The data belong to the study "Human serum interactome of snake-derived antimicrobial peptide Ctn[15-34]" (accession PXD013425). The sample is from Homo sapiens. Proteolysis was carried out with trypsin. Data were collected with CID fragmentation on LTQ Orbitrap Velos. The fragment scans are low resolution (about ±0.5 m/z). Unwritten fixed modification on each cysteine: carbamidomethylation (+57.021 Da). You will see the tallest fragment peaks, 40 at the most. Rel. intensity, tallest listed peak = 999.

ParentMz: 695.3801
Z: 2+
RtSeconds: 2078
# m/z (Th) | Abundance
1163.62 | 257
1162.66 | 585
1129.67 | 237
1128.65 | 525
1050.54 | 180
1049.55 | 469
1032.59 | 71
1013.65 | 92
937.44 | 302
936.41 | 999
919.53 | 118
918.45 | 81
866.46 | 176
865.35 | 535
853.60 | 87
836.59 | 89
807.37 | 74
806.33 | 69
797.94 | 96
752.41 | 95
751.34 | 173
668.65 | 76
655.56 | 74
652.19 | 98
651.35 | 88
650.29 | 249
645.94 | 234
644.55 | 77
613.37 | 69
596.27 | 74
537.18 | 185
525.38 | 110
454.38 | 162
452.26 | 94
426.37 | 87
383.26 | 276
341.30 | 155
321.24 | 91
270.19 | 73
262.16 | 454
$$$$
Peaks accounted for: 262.16 is y(2), 537.18 is y(4), 650.29 is y(5), 751.34 is y(6), 865.35 is y(7), 936.41 is y(8), 1049.55 is y(9), 1162.66 is y(10), 645.94 is y(11)²⁺, 341.30 is b(3), 454.38 is b(4), 525.38 is b(5), 853.60 is b(8), 1013.65 is b(9), 1128.65 is b(10), 918.45 is y(8)-H2O, 1032.59 is y(9)-NH3, 836.59 is b(8)-NH3, 426.37 is a(4), 651.35 is y(5) M+1, 752.41 is y(6) M+1, 866.46 is y(7) M+1, 937.44 is y(8) M+1, 1050.54 is y(9) M+1, 1129.67 is b(10) M+1, 1163.62 is y(10) M+1
Matches:
  VKLIANTLCN(+0.98)SR (high, 99%)
Molecular formula: C58H104N18O19S | Precursor error: +0.8 ppm | Intensity explained: 83% | Bond coverage: 10 of 11 | From protein: Factor VII-activating protease (HABP2, Q14520) | Location: 469-480 | Protein's organism: Homo sapiens | Observed mass: 1388.746 Da | Order not shown by the fragments: S11-R12